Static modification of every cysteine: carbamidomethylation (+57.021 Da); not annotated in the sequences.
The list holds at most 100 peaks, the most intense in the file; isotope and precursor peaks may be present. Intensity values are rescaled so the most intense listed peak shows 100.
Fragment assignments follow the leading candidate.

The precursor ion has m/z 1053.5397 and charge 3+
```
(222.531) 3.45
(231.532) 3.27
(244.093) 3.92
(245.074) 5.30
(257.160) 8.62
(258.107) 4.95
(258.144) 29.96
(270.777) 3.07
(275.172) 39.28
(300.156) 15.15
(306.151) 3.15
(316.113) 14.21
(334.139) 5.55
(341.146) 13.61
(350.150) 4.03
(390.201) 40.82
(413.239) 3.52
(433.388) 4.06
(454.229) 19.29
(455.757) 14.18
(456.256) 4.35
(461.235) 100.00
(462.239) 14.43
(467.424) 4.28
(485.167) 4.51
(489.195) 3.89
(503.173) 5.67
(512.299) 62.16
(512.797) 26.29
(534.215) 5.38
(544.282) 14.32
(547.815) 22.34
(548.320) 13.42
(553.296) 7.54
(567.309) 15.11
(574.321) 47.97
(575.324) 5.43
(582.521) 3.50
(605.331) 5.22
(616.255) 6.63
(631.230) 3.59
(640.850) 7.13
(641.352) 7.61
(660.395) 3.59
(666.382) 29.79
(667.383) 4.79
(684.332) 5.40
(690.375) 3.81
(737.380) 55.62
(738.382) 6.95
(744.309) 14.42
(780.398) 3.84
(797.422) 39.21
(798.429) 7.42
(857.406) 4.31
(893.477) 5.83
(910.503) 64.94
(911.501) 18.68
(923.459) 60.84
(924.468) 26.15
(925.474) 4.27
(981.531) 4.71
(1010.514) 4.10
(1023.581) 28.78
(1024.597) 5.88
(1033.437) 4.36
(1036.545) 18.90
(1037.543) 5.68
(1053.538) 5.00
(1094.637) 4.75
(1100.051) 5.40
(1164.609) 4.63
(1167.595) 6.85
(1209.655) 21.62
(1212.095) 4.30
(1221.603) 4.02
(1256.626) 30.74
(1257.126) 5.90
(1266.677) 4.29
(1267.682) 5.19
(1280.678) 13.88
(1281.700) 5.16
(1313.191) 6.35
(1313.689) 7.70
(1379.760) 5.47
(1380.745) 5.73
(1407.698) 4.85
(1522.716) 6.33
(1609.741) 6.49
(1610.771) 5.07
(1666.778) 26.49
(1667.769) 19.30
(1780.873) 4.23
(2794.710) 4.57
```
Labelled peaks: 275.172 y2 +QK | 390.201 y3 +D | 461.235 y4 +A | 574.321 y5 +I | 737.380 y6 +Y | 923.459 y7 +W | 1036.545 y8 +I | 1164.609 y9 +Q | 1407.698 y11 +DQ | 1522.716 y12 +D | 1609.741 y13 +S | 1666.778 y14 +G | 454.229 b4 | 567.309 b5 +L | 666.382 b6 +V | 797.422 b7 +M | 910.503 b8 +L | 1023.581 b9 +I | 1094.637 b10 +A | 1209.655 b11 +D | 1280.678 b12 +A | 1379.760 b13 +V | 257.160 y2-18 | 258.144 y2-17 | 780.398 b7-17 | 893.477 b8-17 | 1053.538 precursor(3+) | 244.093 internal NE | 258.107 internal ADA | 300.156 internal IAD | 341.146 internal PNE | 350.150 internal WY | 413.239 internal LIAD | 553.296 internal PNELV | 462.239 y4 M+1 | 575.324 y5 M+1 | 667.383 b6 M+1 | 738.382 y6 M+1 | 798.429 b7 M+1 | 911.501 b8 M+1 | 924.468 y7 M+1 | 925.474 y7 M+2 | 1037.543 y8 M+1 | 1667.769 y14 M+1
Proposed peptide: LPNELVMLIADAVLGSDDQQIWYIADQK
Confidence: near certain
Alternatives: none close
Share of listed intensity explained: 68% | Bond coverage: 22 of 27 | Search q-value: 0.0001 | Protein match: Importin subunit alpha (TRIADDRAFT_56212, B3RXH6) | Neutral mass: 3157.597 Da | Residues whose order the peaks leave open: L1-E4, D18-Q19, Q27-K28

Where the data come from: organism=Trichoplax sp. H2. Conditions of this sample: material: whole animals. Cleaved with trypsin. The fragmentation method was HCD, and the measurements were made on Q Exactive.